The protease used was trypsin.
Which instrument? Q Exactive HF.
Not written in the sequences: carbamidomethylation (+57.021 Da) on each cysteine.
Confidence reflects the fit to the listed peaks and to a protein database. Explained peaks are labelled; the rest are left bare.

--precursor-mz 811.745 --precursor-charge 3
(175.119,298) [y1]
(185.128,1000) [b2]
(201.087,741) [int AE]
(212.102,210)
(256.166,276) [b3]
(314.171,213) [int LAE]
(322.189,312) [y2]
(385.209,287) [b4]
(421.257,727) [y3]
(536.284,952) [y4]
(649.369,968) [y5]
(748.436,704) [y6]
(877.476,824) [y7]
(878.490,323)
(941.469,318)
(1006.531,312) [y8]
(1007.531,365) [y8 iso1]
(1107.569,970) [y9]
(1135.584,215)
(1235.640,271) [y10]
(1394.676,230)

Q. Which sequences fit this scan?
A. ALAELDAGEAVSAQTEEVLDVFR
Confidence: secure
Also possible: n/a

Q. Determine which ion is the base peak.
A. Ion: b2. m/z: 185.128. Corresponds to the first 2 residues (AL), charge 1+.